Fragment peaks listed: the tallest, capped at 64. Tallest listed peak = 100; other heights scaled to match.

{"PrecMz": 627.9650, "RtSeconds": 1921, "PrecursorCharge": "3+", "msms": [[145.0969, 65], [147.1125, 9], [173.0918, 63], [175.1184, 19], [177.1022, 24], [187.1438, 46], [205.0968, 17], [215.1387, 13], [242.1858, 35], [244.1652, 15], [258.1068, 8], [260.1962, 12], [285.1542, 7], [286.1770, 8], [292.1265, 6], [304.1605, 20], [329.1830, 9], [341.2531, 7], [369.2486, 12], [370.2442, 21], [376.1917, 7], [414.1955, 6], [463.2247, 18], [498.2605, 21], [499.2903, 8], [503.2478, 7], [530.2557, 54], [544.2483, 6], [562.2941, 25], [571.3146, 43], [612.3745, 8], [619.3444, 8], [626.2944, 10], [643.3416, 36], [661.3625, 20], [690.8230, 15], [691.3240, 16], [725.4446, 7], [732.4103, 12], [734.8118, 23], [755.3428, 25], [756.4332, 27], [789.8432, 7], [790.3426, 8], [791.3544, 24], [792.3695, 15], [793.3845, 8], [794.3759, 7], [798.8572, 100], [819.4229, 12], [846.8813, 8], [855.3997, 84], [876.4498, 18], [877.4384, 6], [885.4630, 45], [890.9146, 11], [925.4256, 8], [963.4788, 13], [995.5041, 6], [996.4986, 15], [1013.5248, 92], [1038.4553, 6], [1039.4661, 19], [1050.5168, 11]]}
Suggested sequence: TALSEEEEEEREFRK
Match confidence: 99%
PTMs: none
Molecular formula: C78H124N22O32
Monoisotopic mass: 1880.8752 Da
Precursor mass error: -1.1 ppm
Explained intensity: 34%
Cleavages seen: 8 of 14
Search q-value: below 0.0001
Organism: Homo sapiens
Order not fixed by the main ion series: E7-F13
Peaks accounted for: a2 145.0969 | y1 147.1125 | b2 173.0918 | b3 286.1770 | y4-NH3 562.2941 | y9^2 626.2944 | y10^2 690.8230 | y10^2 isotope 691.3240 | y11^2 755.3428 | y12-H2O^2 789.8432 | b13^2 790.3426 | y12^2 798.8572 | y13-NH3^2 846.8813 | y13^2 855.3997 | y14^2 890.9146

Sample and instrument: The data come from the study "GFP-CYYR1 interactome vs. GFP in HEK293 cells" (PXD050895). Sample origin: Homo sapiens. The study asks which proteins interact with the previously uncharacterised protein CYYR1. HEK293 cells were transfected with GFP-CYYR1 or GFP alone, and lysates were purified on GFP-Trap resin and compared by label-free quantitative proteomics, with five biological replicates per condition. The digest was prepared with trypsin. The fragmentation method was HCD, and the measurements were made on Q Exactive HF-X.